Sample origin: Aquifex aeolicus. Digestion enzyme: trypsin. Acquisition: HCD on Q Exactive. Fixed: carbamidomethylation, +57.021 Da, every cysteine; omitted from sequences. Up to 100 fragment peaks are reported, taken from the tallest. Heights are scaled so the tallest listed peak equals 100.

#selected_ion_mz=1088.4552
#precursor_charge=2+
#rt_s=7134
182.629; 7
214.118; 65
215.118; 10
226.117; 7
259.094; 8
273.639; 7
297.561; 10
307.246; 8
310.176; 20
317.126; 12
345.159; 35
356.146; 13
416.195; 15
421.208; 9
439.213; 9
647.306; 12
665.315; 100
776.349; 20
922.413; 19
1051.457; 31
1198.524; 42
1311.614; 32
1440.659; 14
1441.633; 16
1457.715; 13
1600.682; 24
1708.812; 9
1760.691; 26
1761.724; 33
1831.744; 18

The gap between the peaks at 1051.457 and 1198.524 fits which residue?
The separation is 147.067, consistent with phenylalanine (F) at residue mass 147.068.

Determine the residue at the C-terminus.
Lysine, symbol K.

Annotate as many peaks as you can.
{"310.176": "y2 +YK", "439.213": "y3 +E", "665.315": "y5 +PE", "922.413": "y7 +EQ", "1051.457": "y8 +E", "1198.524": "y9 +F", "1311.614": "y10 +L", "1440.659": "y11 +E", "1600.682": "y12 +C", "1831.744": "y14 +AC", "214.118": "b2 +VN", "345.159": "b3 +M", "416.195": "b4 +A", "421.208": "y3-18", "647.306": "y5-18", "776.349": "y6-17", "226.117": "int QP", "259.094": "int EE", "317.126": "int NMA", "356.146": "int PEE"}

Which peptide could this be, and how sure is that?
VNMACCELFEEQPEEYK (0.99)

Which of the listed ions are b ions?
b2, b3 and b4.

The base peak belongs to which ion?
mz=665.315; ion=y5; description=the last 5 residues (PEEYK), charge 1+